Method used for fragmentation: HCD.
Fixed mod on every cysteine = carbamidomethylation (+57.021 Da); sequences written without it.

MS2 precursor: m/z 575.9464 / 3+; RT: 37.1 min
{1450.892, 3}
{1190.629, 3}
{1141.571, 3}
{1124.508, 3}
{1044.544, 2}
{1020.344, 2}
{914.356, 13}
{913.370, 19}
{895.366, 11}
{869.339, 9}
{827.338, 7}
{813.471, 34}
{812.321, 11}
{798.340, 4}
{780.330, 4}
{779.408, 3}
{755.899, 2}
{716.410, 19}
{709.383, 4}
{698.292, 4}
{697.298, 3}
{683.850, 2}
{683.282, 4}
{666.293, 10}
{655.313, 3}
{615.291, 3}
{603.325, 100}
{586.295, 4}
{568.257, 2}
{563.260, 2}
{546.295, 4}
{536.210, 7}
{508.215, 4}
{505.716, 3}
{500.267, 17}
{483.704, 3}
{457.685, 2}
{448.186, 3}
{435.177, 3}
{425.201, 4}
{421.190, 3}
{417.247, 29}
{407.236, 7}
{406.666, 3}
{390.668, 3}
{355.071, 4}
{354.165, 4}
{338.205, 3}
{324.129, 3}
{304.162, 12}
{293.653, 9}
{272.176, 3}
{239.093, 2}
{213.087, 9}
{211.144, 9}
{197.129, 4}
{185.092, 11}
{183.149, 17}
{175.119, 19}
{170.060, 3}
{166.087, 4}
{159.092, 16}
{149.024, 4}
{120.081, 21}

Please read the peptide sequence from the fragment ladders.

Since the precursor at m/z 575.9464 has charge 3+, its neutral mass is 1724.817 Da.

Here is the y series, read from the C-terminus and starting from water plus a proton (19.018):
y1 175.119: +156.101 = R
y2 304.162: +129.043 = E
y3 417.247: +113.085 = L/I
y4 603.325: +186.078 = W
y5 716.410: +113.085 = L/I
y6 813.471: +97.061 = P
y(n) 1190.629: +377.158 = a gap that this step does not resolve
Delta (MH+ - last y): 535.20 = a gap that this step does not resolve

Stepping through the b ions from the N-terminus, beginning from a proton (1.007):
b2 213.087: +212.080 = possibly D + P (order not shown)
b(n) 536.210: +323.123 = possibly H + W (order not shown)
b(n) 683.282: +147.072 = F
b(n) 812.321: +129.039 = E
b(n) 913.370: +101.049 = T

The steps fix {212.080}{323.123}FETPLWLER, where a mass stands for residues that they leave open. Any L could be I.

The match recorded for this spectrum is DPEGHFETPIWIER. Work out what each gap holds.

The gap of 212.080 is DP, calculated 212.080.
The gap of 323.123 is EGH, calculated 323.123.
Its calculated mass is 1724.816 Da, and the precursor gives 1724.817.

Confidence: confident, 99%
Assigned peaks: 120.081 [immonium F]; 159.092 [immonium W]; 175.119 [y1]; 183.149 [internal PI-CO]; 185.092 [a2]; 211.144 [internal PI]; 213.087 [b2]; 293.653 [y4-NH3++]; 304.162 [y2]; 324.129 [internal EGH]; 406.666 [b7++]; 407.236 [y6++]; 417.247 [y3]; 448.186 [b8-H2O++]; 505.716 [b9++]; 508.215 [a5]; 536.210 [b5]; 586.295 [y4-NH3]; 603.325 [y4]; 683.282 [b6]; 683.850 [y11-H2O++]; 697.298 [internal PEGHFE]; 716.410 [y5]; 812.321 [b7]; 813.471 [y6]; 895.366 [b8-H2O]; 913.370 [b8]; 1190.629 [y9]